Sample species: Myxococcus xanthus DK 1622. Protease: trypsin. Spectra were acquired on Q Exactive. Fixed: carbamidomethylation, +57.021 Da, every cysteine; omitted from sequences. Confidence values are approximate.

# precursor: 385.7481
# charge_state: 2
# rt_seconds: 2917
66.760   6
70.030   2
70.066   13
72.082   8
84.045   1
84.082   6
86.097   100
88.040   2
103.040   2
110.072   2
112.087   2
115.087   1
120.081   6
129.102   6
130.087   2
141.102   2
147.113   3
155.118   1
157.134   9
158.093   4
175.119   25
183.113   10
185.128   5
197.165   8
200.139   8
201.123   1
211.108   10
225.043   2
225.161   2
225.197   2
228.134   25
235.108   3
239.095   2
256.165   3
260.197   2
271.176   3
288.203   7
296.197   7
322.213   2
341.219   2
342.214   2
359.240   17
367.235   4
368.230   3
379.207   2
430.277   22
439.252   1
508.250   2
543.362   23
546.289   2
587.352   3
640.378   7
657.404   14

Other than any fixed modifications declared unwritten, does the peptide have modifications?
No modification to report.

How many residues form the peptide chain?
7 amino acid residues.

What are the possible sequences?
LNLAALR
Estimated probability: 99%

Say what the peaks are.
imm(L/I): 86.097
imm(R-NH3): 112.087
int(LA-CO): 157.134
y1-NH3: 158.093
y1: 175.119
int(LA): 185.128
a2: 200.139
b2-NH3: 211.108
b2: 228.134
int(LAA): 256.165
y2-NH3: 271.176
y2: 288.203
b3: 341.219
y3-NH3: 342.214
y3: 359.240
y4: 430.277
y5: 543.362
y6-NH3: 640.378
y6: 657.404

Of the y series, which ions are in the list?
y1, y2, y3, y4, y5 and y6.